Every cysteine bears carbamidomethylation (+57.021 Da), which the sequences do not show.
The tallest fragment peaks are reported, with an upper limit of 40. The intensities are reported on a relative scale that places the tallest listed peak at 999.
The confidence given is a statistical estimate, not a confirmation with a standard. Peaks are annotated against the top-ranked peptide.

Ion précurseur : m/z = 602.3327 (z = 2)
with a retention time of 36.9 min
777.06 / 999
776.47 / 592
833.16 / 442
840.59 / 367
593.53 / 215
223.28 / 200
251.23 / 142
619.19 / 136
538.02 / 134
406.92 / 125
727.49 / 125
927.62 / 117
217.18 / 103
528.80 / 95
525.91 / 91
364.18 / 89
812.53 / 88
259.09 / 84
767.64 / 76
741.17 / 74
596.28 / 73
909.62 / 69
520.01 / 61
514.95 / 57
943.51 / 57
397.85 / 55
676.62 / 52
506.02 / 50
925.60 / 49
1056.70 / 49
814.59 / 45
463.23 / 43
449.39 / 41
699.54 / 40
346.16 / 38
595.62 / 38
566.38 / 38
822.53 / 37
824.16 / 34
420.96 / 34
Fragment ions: 840.59 -> b7, 593.53 -> precursor-H2O++, 538.02 -> y9++, 727.49 -> b6, 927.62 -> b8, 528.80 -> b9++ or y9-H2O++, 364.18 -> y3, 812.53 -> a7, 259.09 -> y2-H2O, 596.28 -> b5-H2O, 909.62 -> b8-H2O, 699.54 -> a6, 346.16 -> y3-H2O, 822.53 -> b7-H2O
Candidate: EVRKTIISEE
Certainty: firm
PTMs: none | Formula: C51H90N14O19 | Error: +0.1 ppm | Bond coverage: 4 of 9 | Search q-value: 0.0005 | Protein's organism: Pogona vitticeps | Precursor neutral mass: 1202.651 Da | Residues whose order the peaks leave open: V2-I6

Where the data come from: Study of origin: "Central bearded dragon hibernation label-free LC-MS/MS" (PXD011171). Sample from Pogona vitticeps. Enzymatic digestion was performed using trypsin. Spectra were acquired on Orbitrap Fusion Lumos. Fragment m/z values are accurate only to about 0.5.